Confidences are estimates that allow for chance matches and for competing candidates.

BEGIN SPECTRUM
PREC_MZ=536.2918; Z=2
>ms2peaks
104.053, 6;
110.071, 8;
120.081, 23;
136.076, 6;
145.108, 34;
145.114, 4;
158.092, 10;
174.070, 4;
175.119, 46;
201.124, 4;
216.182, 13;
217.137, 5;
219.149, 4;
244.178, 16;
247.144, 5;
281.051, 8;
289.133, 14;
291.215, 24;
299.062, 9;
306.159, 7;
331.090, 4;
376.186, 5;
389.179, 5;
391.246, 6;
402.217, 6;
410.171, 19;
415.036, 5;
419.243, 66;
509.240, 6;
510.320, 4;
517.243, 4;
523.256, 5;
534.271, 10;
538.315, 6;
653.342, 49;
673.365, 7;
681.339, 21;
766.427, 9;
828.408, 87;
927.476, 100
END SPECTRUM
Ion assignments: 828.408 y6, 419.243 y3, 653.342 b4, 175.119 y1, 145.108 intact tag, 120.081 F immonium, 681.339 y5, 410.171 int. FFD, 244.178 b1, 289.133 y2-NH3, 216.182 a1, 534.271 y4, 158.092 y1-NH3, 766.427 b5, 306.159 y2, 538.315 b3, 391.246 b2, 104.053 M immonium, 402.217 y3-NH3, 376.186 int. FDL, 523.256 int. FFDL, 517.243 y4-NH3, 510.320 a3
Interpretation: (itraq4)-VFFDLMR
Match confidence: 99%
PTMs: an iTRAQ 4-plex tag on the N-terminus
Molecular formula: C48[13C]3H78N11[15N]O11S
Calculated mass: 1070.5705 Da
Cleavages seen: 6 of 6
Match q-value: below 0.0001
Neutral mass: 1070.569 Da
Order not shown by the fragments: none

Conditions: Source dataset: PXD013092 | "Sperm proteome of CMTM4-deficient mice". The sample derives from Mus musculus. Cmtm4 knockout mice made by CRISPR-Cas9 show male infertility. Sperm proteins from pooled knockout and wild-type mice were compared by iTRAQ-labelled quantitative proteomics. Conditions of this sample: material: sperm; itraq mix: Cmtm4 knockout and wild type. The sample was digested using trypsin. Instrument: Q Exactive.